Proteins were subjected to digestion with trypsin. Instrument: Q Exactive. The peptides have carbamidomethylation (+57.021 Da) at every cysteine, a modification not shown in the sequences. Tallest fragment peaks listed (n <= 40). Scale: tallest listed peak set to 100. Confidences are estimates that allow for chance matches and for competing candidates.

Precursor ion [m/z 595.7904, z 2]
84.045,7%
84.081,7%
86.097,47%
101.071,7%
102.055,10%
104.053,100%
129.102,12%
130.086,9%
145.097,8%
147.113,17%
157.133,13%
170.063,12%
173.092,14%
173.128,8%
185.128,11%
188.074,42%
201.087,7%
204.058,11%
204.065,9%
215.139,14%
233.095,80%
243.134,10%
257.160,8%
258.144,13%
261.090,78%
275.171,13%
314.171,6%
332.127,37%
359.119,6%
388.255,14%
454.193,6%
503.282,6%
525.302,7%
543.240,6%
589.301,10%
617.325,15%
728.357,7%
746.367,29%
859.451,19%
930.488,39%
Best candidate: MEALENDLQK
Confidence: 99%
Modifications: none; Chemical formula: C49H83N13O19S; Monoisotopic mass: 1189.5649 Da; Precursor mass error: +1.1 ppm; Explained intensity: 85%; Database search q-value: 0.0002; Order not fixed by the main ion series: M1-E2
Peak identities:
84.045,7% [imm(E-H2O)]
84.081,7% [imm(K-NH3)]
86.097,47% [imm(L/I)]
101.071,7% [imm(Q)]
102.055,10% [imm(E)]
104.053,100% [imm(M)]
129.102,12% [y1-H2O]
130.086,9% [y1-NH3]
145.097,8% [unassigned]
147.113,17% [y1]
157.133,13% [internal-AL-CO]
170.063,12% [unassigned]
173.092,14% [internal-EA-CO]
173.128,8% [unassigned]
185.128,11% [internal-AL]
188.074,42% [unassigned]
201.087,7% [internal-EA]
204.058,11% [unassigned]
204.065,9% [unassigned]
215.139,14% [internal-LE-CO]
233.095,80% [a2]
243.134,10% [internal-LE]
257.160,8% [y2-H2O]
258.144,13% [y2-NH3]
261.090,78% [b2]
275.171,13% [y2]
314.171,6% [internal-EAL]
332.127,37% [b3]
359.119,6% [internal-END]
388.255,14% [y3]
454.193,6% [unassigned]
503.282,6% [y4]
525.302,7% [unassigned]
543.240,6% [unassigned]
589.301,10% [unassigned]
617.325,15% [y5]
728.357,7% [y6-H2O]
746.367,29% [y6]
859.451,19% [y7]
930.488,39% [y8]